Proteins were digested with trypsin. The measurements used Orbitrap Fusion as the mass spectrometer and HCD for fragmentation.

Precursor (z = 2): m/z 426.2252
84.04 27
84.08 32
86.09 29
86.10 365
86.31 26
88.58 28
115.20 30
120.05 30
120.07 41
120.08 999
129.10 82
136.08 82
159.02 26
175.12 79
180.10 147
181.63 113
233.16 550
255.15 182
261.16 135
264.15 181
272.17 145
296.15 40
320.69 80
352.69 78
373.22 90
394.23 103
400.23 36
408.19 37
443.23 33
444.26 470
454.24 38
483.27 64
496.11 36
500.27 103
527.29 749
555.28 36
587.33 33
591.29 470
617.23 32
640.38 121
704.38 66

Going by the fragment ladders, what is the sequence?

Taking the precursor at m/z 426.2252 with its charge of 2+, we get a neutral mass of 850.436 Da.

y series read C-terminus first; origin at water plus a proton (19.018):
y1 175.12: +156.10 = R
y2 272.17: +97.05 = P
y3 373.22: +101.05 = T
y4 444.26: +71.04 = A
y5 591.29: +147.03 = M(+15.99)
y6 704.38: +113.09 = L/I
MH+ minus the last y ion: 147.06 = F

b series, N-terminal residue first, counted from a proton (1.007):
b2 261.16: +260.15 = possibly F + L/I (order not shown)
b3 408.19: +147.03 = M(+15.99)

Result: FLM(ox)ATPR, 850.437 Da (calculated). The steps do not tell L from I, so the letters chosen there are not shown by the ladders.

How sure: 0.99
Fragment assignments:
imm(F)	120.08
y5-CH4SO	527.29
a2	233.16
y4	444.26
y5	591.29
imm(L/I)	86.10
y2-NH3	255.15
y5-CH4SO++	264.15
y2	272.17
b2	261.16
y6-CH4SO	640.38
precursor-CH4SO++	394.23
y3	373.22
y6-CH4SO++	320.69
y1	175.12
y6++	352.69
y6	704.38
y5++	296.15
b3	408.19